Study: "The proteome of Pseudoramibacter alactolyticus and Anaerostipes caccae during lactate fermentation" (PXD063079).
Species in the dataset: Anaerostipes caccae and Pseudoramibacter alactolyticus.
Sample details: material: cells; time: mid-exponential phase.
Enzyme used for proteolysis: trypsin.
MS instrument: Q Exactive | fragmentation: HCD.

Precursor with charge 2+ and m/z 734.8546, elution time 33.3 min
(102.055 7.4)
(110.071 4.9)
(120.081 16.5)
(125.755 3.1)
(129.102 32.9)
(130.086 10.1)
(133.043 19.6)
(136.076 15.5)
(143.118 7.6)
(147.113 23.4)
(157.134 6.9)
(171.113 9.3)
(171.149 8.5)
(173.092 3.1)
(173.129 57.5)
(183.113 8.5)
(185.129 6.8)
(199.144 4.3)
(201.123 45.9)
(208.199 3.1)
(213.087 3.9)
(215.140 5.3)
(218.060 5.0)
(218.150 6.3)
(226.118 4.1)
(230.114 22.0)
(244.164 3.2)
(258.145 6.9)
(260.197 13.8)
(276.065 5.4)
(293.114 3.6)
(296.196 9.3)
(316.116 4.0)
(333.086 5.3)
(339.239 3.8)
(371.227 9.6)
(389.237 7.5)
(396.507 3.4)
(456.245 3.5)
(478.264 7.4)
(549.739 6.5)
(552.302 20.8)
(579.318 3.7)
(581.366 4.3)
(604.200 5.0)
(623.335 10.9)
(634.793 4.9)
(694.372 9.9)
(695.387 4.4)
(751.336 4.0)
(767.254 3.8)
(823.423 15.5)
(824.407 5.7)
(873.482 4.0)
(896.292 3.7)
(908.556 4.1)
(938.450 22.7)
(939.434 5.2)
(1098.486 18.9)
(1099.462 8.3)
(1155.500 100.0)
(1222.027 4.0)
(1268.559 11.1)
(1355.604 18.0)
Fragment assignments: [(147.113, "y1 +K"), (260.197, "y2 +L"), (389.237, "y3 +E"), (552.302, "y4 +Y"), (623.335, "y5 +A"), (694.372, "y6 +A"), (823.423, "y7 +E"), (938.450, "y8 +D"), (1098.486, "y9 +C[Carbamidomethyl]"), (549.739, "y9^2+"), (1155.500, "y10 +G"), (1268.559, "y11 +I"), (634.793, "y11^2+"), (1355.604, "y12 +S"), (201.123, "b2 +IS"), (371.227, "b4 +IG"), (129.102, "y1-H2O"), (130.086, "y1-NH3"), (183.113, "b2-H2O"), (296.196, "b3-H2O"), (173.129, "a2"), (143.118, "internal-IG-CO"), (171.113, "internal-IG"), (218.060, "internal-GC[Carbamidomethyl]"), (258.145, "internal-SIG"), (276.065, "internal-C[Carbamidomethyl]D"), (293.114, "internal-YE"), (316.116, "internal-DEA"), (333.086, "internal-GC[Carbamidomethyl]D"), (102.055, "imm E"), (133.043, "imm C(cam)"), (136.076, "imm Y")]
Peptide: ISIGC[Carbamidomethyl]DEAAYELK 99%
Modifications: carbamidomethylation on C5; Molecular formula: C63H101N15O23S; Precursor mass error: +2.1 ppm; Backbone bonds with an ion: 12 of 12; From protein: Ribose-5-phosphate isomerase B (rpiB, B0MG79); Position in protein: 3-15; Species: Anaerostipes caccae; Observed mass: 1467.695 Da